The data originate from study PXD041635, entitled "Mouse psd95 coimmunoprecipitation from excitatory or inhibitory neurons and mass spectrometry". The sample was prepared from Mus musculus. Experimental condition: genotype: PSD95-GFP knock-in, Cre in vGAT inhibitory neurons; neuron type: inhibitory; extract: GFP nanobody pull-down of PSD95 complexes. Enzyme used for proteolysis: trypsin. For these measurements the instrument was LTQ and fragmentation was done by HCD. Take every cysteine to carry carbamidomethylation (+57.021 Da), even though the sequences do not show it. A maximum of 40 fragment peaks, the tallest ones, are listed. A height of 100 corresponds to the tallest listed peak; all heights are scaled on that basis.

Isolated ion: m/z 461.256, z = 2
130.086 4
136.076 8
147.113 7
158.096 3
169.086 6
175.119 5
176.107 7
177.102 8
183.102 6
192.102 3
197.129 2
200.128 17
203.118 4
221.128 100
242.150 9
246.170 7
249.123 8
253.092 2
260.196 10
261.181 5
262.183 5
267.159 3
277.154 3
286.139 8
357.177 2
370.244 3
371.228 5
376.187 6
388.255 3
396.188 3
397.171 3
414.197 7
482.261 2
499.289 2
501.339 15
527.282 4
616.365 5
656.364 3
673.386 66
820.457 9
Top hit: TFGN(deam)LQLK 0.99
Mods: deamidation on N4
Elemental formula: C42H68N10O13
Calculated monoisotopic mass: 920.4967 Da
Intensity explained: 70%
Bonds covered: 7 of 7
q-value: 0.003
Species: Mus musculus
Measured neutral mass: 920.497 Da
Annotated peaks:
130.086 4 y1-NH3
136.076 8 unknown
147.113 7 y1
158.096 3 unknown
169.086 6 unknown
175.119 5 unknown
176.107 7 unknown
177.102 8 unknown
183.102 6 unknown
192.102 3 unknown
197.129 2 unknown
200.128 17 unknown
203.118 4 unknown
221.128 100 a2
242.150 9 int(LQ)
246.170 7 unknown
249.123 8 b2
253.092 2 unknown
260.196 10 y2
261.181 5 unknown
262.183 5 unknown
267.159 3 unknown
277.154 3 unknown
286.139 8 int(GN(deam)L)
357.177 2 int(N(deam)LQ)
370.244 3 y3-H2O
371.228 5 y3-NH3
376.187 6 unknown
388.255 3 y3
396.188 3 unknown
397.171 3 unknown
414.197 7 int(GN(deam)LQ)
482.261 2 unknown
499.289 2 unknown
501.339 15 y4
527.282 4 unknown
616.365 5 y5
656.364 3 y6-NH3
673.386 66 y6
820.457 9 y7